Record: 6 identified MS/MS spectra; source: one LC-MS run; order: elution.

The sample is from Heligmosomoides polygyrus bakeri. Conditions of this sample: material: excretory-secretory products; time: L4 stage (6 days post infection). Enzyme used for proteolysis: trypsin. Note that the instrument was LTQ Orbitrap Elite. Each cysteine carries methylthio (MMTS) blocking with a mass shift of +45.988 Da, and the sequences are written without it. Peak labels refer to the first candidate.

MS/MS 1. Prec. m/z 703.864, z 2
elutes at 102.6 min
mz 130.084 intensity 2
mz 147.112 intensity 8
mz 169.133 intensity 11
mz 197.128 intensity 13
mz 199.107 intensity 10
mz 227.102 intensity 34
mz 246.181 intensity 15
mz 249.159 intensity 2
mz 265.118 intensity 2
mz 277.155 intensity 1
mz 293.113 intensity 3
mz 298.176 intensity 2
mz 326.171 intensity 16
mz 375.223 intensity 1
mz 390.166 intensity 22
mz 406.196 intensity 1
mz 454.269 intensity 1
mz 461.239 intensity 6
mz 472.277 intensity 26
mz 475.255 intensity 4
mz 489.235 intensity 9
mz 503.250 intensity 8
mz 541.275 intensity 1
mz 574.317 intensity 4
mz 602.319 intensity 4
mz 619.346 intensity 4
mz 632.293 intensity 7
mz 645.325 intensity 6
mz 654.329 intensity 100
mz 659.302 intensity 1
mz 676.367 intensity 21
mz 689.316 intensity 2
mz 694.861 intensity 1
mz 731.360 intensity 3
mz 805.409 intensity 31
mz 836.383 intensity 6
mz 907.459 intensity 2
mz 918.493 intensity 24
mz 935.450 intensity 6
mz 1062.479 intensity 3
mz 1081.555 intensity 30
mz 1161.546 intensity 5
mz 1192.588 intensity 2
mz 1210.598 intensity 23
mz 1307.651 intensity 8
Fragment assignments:
147.11,y1 +K
246.18,y2 +V
375.22,y3 +E
472.28,y4 +P
619.35,y5 +F
676.37,y6 +G
805.41,y7 +E
918.49,y8 +I
1081.56,y9 +Y
1210.60,y10 +E
1307.65,y11 +P
654.33,y11^2
197.13,b2 +VP
326.17,b3 +E
489.24,b4 +Y
602.32,b5 +I
731.36,b6 +E
935.45,b8 +GF
1161.55,b10 +PE
130.08,y1-NH3
454.27,y4-H2O
1192.59,y10-H2O
645.33,y11-H2O^2
169.13,a2
298.18,a3
461.24,a4
907.46,a8
694.86,precursor-H2O^2
199.11,internal PE-CO
227.10,internal PE
249.16,internal YI-CO
265.12,internal EY-CO
277.16,internal YI
293.11,internal EY
390.17,internal PEY
406.20,internal EYI
503.25,internal PEYI
632.29,internal PEYIE
689.32,internal PEYIEG
Rank 1: VPEYIEGFPEVK
Match confidence: firm
Could also be: nothing close
Mods: none
Calculated mass: 1405.7129 Da
Matched intensity: 96%
Protein match: glutathione transferase (Q9NJQ6)
Order taken from the database: none

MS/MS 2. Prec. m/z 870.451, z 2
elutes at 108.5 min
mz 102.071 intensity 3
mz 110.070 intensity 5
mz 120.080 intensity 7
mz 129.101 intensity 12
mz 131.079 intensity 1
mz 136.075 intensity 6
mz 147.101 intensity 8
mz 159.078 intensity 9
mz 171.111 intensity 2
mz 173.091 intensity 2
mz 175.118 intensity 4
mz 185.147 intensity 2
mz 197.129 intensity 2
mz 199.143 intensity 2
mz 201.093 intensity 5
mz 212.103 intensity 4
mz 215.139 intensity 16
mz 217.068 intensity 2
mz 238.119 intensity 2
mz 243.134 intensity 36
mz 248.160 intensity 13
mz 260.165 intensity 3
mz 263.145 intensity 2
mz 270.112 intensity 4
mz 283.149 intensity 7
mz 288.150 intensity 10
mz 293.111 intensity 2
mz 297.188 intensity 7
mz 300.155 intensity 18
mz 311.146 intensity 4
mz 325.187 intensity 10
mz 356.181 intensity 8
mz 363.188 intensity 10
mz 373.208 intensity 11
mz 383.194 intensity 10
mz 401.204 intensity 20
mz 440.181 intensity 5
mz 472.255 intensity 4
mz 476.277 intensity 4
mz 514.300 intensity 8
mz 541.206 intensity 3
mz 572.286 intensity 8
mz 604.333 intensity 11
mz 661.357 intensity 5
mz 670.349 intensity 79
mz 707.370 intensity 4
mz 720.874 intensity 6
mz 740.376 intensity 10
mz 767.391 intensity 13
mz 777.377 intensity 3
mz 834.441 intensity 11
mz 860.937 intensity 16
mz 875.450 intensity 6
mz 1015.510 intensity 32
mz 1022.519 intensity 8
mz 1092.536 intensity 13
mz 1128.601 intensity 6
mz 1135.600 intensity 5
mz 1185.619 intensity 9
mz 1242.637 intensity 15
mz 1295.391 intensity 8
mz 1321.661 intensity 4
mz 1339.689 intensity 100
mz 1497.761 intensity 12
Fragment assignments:
248.16,y2 +TK
363.19,y3 +D
476.28,y4 +I
604.33,y6 +GA
767.39,y7 +Y
1015.51,y9 +FT
1128.60,y10 +I
1185.62,y11 +G
1242.64,y12 +G
1339.69,y13 +P
670.35,y13^2
720.87,y14^2 +T
1497.76,y15 +G
243.13,b2 +LE
300.16,b3 +G
401.20,b4 +T
129.10,y1-H2O
740.38,y15-H2O^2
383.19,b4-H2O
707.37,b8-H2O
215.14,a2
373.21,a4
159.08,internal GT
171.11,internal GI
212.10,internal PGG
325.19,internal PGGI
472.26,internal PGGIF
120.08,immonium F
136.08,immonium Y
Rank 1: LEGTPGGIFTYGAIDTK
Match confidence: good
Could also be: nothing close
Mods: none
Calculated mass: 1738.8778 Da
Matched intensity: 72%
Protein match: Peptidase A1 domain-containing protein (HPBE_LOCUS5492, A0A183FFX8)
Order taken from the database: L1-E2, F9-T10, G12-A13, T16-K17

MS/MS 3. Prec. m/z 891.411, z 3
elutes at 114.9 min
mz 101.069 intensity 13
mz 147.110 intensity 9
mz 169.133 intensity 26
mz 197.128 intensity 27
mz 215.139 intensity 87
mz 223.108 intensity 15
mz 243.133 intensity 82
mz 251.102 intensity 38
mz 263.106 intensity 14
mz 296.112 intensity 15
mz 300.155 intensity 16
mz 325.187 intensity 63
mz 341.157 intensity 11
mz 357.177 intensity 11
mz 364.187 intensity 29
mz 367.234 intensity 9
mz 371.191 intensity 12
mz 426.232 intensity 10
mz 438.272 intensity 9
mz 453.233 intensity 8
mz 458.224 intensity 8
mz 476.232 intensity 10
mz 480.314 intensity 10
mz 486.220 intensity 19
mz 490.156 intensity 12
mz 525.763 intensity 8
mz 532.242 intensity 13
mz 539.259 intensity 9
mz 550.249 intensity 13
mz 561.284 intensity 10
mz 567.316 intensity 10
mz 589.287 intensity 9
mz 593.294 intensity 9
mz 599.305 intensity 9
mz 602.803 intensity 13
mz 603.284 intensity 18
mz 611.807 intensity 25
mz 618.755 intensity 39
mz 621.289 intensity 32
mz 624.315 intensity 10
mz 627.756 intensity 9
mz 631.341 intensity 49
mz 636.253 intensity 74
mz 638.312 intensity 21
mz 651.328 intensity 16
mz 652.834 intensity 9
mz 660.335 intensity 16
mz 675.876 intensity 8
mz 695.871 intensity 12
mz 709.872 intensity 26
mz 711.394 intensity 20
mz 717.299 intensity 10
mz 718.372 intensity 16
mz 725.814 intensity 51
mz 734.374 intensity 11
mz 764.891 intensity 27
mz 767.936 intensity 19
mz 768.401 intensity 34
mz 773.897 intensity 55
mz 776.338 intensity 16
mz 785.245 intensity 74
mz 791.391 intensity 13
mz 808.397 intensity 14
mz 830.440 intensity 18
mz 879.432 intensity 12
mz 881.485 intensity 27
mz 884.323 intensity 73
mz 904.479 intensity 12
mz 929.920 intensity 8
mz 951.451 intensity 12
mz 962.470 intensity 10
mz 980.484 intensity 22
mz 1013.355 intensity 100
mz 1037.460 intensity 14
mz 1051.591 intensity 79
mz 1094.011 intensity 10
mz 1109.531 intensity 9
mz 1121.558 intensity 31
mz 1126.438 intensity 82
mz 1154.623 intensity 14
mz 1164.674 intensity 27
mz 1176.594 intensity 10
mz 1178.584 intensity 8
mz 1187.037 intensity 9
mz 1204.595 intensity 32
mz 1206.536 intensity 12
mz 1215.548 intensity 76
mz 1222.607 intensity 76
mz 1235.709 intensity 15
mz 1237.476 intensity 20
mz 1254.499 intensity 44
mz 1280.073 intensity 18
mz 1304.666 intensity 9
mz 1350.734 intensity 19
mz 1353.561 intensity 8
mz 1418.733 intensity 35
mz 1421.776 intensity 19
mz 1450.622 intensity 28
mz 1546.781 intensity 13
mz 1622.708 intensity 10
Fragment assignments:
296.11,y2 +CK
636.25,y5 +PNE
785.25,y6 +C
884.32,y7 +V
1013.36,y8 +E
1126.44,y9 +I
1254.50,y10 +Q
627.76,y10^2
1353.56,y11 +V
1450.62,y12 +P
725.81,y12^2
776.34,y13^2 +T
1622.71,y14 +A
929.92,y16^2 +HV
1037.46,y18^2 +SQ
1094.01,y19^2 +I
1187.04,y21^2 +GE
1215.55,y22^2 +G
1280.07,y23^2 +E
243.13,b2 +LE
300.16,b3 +G
357.18,b4 +G
486.22,b5 +E
599.31,b6 +I
951.45,b9 +SQH
476.23,b9^2
525.76,b10^2 +V
1121.56,b11 +A
561.28,b11^2
1222.61,b12 +T
611.81,b12^2
660.34,b13^2 +P
1418.73,b14 +V
709.87,b14^2
1546.78,b15 +Q
773.90,b15^2
830.44,b16^2 +I
1237.48,y10-NH3
618.76,y10-H2O^2
717.30,y12-NH3^2
1206.54,y22-H2O^2
1204.60,b12-H2O
602.80,b12-H2O^2
651.33,b13-H2O^2
764.89,b15-H2O^2
215.14,a2
458.22,a5
169.13,internal PV-CO
197.13,internal PV
325.19,internal PVQ
371.19,internal QIE
426.23,internal TPVQ
438.27,internal PVQI
567.32,internal PVQIE
101.07,immonium Q
Rank 1: LEGGEISQHVATPVQIEVCPNECK
Match confidence: firm
Could also be: nothing close
Mods: only the fixed ones
Calculated mass: 2671.2114 Da
Matched intensity: 67%
Protein match: DOMON domain-containing protein (HPBE_LOCUS14315, A0A183FZU8)
Order taken from the database: S7-Q8, P20-E22, C23-K24

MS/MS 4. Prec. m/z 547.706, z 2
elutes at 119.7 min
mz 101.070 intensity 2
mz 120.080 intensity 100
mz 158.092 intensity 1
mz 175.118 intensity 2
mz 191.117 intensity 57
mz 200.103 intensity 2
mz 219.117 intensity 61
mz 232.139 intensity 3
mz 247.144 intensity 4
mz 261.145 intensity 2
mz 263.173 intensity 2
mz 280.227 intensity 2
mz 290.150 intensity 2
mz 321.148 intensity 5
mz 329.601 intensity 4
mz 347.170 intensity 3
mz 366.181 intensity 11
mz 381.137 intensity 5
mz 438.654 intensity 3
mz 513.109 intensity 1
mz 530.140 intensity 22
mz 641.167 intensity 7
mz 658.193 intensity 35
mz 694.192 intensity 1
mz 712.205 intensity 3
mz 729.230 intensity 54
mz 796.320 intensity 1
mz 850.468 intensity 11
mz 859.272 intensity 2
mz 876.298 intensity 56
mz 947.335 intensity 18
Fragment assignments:
175.12,y1 +R
232.14,y2 +G
381.14,y3 +C
658.19,y5 +QC
329.60,y5^2
729.23,y6 +A
876.30,y7 +F
438.65,y7^2
947.34,y8 +A
366.18,b3 +FAF
158.09,y1-NH3
513.11,y4-NH3
641.17,y5-NH3
712.21,y6-NH3
859.27,y7-NH3
191.12,a2
200.10,internal AQ
290.15,internal AFA
347.17,internal FAQ
101.07,immonium Q
120.08,immonium F
Rank 1: FAFAQCCGR
Match confidence: firm
Could also be: nothing close
Mods: only the fixed ones
Calculated mass: 1093.3966 Da
Matched intensity: 77%
Protein match: Sushi domain-containing protein (HPBE_LOCUS4419, A0A183FDQ8)
Order taken from the database: Q5-C6

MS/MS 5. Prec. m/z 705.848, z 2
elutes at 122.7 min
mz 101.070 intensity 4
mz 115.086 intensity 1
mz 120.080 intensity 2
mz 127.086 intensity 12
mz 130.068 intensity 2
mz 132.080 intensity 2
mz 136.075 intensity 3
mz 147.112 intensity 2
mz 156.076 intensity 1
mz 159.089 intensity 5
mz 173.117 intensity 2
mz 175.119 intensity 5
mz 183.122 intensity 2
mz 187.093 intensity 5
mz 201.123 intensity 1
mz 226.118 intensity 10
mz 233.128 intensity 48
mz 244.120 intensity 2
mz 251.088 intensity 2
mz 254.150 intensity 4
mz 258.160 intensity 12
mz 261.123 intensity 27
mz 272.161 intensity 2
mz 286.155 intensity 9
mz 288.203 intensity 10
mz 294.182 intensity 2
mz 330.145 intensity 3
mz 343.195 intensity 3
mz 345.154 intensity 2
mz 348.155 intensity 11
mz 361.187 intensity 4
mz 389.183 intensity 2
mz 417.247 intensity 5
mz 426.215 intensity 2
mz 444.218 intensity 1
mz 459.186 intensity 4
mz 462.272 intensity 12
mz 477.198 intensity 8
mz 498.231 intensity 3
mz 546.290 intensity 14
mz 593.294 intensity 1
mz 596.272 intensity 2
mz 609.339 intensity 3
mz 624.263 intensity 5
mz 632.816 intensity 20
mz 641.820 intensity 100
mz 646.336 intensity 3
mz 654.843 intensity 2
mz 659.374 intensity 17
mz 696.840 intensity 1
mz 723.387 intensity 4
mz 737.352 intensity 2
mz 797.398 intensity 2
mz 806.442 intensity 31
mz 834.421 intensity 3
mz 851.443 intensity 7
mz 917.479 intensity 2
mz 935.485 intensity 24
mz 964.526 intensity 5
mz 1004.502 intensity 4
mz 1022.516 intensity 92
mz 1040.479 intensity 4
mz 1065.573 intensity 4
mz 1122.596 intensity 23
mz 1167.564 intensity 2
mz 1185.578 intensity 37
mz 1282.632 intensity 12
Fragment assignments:
175.12,y1 +R
288.20,y2 +L
417.25,y3 +E
546.29,y4 +E
659.37,y5 +I
806.44,y6 +F
935.49,y7 +E
1022.52,y8 +S
1185.58,y9 +Y
593.29,y9^2
1282.63,y10 +P
641.82,y10^2
226.12,b3 +GAP
389.18,b4 +Y
917.48,y7-H2O
1004.50,y8-H2O
1167.56,y9-H2O
632.82,y10-H2O^2
101.07,a2
361.19,a4
696.84,precursor-H2O^2
233.13,internal PY-CO
261.12,internal PY
330.15,internal PYS-H2O
348.16,internal PYS
477.20,internal PYSE
624.26,internal PYSEF
737.35,internal PYSEFI
120.08,immonium F
136.08,immonium Y
Rank 1: GAPYSEFIEELR
Match confidence: firm
Could also be: nothing close
Mods: none
Calculated mass: 1409.6827 Da
Matched intensity: 76%
Protein match: ADF-H domain-containing protein (HPBE_LOCUS12570, A0A3P8A8R3)
Order taken from the database: G1-A2

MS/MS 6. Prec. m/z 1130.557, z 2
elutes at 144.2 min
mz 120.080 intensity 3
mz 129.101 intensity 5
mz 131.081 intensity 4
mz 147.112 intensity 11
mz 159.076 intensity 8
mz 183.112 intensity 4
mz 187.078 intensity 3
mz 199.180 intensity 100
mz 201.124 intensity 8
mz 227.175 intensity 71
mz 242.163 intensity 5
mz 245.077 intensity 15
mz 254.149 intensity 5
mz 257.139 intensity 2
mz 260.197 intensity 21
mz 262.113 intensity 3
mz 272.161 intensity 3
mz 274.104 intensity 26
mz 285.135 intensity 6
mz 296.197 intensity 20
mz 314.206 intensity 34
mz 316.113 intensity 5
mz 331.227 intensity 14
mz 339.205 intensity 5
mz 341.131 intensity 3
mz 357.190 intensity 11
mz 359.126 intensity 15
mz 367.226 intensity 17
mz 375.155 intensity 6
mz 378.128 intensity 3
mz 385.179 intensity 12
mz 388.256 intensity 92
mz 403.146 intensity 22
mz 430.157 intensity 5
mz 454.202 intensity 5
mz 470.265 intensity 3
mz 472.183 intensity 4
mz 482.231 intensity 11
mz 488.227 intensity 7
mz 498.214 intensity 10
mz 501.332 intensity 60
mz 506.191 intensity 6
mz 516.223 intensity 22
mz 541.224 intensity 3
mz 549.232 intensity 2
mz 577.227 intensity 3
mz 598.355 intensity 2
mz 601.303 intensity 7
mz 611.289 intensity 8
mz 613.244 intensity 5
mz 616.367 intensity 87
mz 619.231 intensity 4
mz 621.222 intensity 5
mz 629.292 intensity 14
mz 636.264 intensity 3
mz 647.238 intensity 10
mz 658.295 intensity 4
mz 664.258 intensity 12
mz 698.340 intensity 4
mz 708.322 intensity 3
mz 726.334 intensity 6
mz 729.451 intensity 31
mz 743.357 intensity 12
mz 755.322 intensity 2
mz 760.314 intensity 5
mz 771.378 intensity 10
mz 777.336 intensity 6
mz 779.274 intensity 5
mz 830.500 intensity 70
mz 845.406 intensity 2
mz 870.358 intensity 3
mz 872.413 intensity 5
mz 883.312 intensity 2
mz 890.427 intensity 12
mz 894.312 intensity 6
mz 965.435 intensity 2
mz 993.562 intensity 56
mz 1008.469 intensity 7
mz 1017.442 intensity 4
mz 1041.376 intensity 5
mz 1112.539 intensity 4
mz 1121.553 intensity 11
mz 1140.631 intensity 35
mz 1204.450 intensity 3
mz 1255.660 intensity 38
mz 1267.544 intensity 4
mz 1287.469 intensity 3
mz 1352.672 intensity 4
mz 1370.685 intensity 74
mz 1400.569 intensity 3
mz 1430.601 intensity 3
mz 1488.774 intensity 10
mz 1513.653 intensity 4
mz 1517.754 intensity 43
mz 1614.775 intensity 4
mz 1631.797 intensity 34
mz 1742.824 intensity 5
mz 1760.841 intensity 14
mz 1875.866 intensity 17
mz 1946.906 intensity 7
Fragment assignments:
147.11,y1 +K
260.20,y2 +L
388.26,y4 +GA
616.37,y6 +DI
729.45,y7 +I
830.50,y8 +T
993.56,y9 +Y
1140.63,y10 +F
1255.66,y11 +D
1370.69,y12 +D
1517.75,y13 +F
1631.80,y14 +N
1760.84,y15 +E
1875.87,y16 +D
1946.91,y17 +A
227.18,b2 +II
314.21,b3 +S
743.36,b7
890.43,b8 +F
1267.54,b11 +DDF
1430.60,b12 +Y
129.10,y1-H2O
598.36,y6-H2O
1352.67,y12-H2O
1614.78,y14-NH3
1742.82,y15-H2O
965.44,y17-NH3^2
1008.47,y18-H2O^2
296.20,b3-H2O
726.33,b7-NH3
872.41,b8-H2O
1513.65,b13-H2O
199.18,a2
1121.55,precursor-H2O^2
131.08,internal SA-CO
159.08,internal SA
183.11,internal IS-H2O
201.12,internal IS
245.08,internal DE
254.15,internal ISA-H2O
272.16,internal ISA
274.10,internal SAD
316.11,internal ADE
378.13,internal FDD
403.15,internal SADE
430.16,internal ADEN
506.19,internal DENF
120.08,immonium F
Rank 1: IISADENFDDFYTIDIGALK
Match confidence: firm
Could also be: nothing close
Mods: none
Calculated mass: 2259.0947 Da
Matched intensity: 73%
Protein match: Apyrase-3 (apy-3, G4WZX9)
Order taken from the database: D15-I16, G17-A18